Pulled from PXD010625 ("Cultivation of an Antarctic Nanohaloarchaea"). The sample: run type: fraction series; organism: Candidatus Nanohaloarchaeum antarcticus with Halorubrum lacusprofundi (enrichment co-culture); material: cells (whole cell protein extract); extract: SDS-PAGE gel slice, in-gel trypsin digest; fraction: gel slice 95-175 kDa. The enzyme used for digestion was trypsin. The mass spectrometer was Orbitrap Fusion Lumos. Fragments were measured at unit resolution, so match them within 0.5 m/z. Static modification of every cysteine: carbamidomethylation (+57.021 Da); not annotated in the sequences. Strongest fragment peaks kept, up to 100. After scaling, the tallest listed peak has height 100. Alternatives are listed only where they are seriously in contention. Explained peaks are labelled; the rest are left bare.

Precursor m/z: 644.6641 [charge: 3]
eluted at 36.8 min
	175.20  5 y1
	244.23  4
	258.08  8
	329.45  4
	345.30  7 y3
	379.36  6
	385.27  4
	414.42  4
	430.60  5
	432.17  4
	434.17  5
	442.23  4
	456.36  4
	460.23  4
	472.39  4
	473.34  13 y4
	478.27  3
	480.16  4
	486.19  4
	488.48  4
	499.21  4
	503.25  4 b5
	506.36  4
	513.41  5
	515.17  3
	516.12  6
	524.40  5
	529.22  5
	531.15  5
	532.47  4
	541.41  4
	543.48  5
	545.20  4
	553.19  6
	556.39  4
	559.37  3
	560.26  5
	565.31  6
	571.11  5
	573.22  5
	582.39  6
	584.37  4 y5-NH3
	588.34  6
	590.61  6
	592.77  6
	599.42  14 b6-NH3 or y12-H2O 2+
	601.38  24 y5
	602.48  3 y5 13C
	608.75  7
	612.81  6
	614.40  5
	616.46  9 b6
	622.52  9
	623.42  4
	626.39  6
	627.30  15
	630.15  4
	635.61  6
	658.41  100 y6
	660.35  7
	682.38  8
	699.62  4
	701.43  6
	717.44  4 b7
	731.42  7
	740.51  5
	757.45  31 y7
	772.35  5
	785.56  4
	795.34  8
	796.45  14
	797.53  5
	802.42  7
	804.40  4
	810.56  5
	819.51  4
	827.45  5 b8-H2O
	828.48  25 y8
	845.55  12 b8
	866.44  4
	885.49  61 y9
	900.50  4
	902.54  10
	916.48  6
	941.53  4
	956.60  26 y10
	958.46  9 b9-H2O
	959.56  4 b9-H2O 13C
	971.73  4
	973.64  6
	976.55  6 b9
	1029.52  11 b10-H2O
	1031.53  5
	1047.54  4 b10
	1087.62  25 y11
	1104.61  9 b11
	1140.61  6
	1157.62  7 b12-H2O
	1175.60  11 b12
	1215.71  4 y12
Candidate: GSMLNLTQMAGAVGQQAVR [secure, 99%]
Chemical formula: C79H138N26O26S2; Cleavages seen: 13 of 18; Neutral mass: 1930.970 Da; Order not shown by the fragments: G1-N5, A17-V18